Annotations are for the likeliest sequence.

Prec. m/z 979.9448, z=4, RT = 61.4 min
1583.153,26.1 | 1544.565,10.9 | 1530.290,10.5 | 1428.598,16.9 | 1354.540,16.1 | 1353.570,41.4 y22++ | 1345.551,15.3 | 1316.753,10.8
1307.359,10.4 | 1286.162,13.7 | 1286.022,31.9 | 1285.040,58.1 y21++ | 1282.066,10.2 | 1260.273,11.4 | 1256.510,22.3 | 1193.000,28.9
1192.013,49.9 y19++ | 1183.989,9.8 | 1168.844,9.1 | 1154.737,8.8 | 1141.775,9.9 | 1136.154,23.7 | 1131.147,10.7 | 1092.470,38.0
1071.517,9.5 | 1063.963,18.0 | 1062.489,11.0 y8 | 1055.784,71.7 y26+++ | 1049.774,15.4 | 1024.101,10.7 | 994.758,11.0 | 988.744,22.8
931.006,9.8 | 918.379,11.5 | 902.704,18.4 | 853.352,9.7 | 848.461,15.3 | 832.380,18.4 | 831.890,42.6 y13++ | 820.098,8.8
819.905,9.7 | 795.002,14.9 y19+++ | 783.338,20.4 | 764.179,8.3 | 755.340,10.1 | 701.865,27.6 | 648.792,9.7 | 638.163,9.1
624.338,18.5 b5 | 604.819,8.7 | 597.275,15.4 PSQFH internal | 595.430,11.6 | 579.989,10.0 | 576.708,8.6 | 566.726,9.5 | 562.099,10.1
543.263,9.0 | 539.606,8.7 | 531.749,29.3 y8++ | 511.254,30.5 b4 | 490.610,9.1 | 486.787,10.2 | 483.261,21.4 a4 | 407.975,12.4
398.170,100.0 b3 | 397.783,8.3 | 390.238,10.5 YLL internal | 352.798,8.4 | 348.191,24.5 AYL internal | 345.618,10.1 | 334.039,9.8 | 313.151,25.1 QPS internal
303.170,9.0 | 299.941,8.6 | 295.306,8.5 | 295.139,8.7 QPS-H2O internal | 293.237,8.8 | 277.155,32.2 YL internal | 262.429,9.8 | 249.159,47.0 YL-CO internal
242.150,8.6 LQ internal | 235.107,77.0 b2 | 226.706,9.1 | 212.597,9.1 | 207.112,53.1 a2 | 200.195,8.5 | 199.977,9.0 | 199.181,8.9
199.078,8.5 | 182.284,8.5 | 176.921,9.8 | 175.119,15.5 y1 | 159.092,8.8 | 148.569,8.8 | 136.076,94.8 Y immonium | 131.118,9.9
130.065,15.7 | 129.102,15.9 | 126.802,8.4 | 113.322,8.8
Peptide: YAYLLQPSQFHGEPC[+57.0215]NFSDKEVEDC[+57.0215]VTNRPC[+57.0215]R [good, 90%]
Mods: carbamidomethylation on C15, carbamidomethylation on C25 and carbamidomethylation on C31
Precursor error: +2.5 ppm
Share of listed intensity explained: 49%
Bonds covered: 11 of 31
Neutral mass: 3915.750 Da
Order taken from the database: Y1-A2, P7-F10, G12-E13, P14-D19, K20-D24, C25-C31

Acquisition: Species of origin: Homo sapiens. Experimental condition: clinical group: histologically normal; time: adult; material: spinal cord; extract: basic reversed-phase peptide fractionation; method: basic reversed-phase fractionation, LTQ Orbitrap Elite; fraction: 18. The spectra were recorded with HCD fragmentation.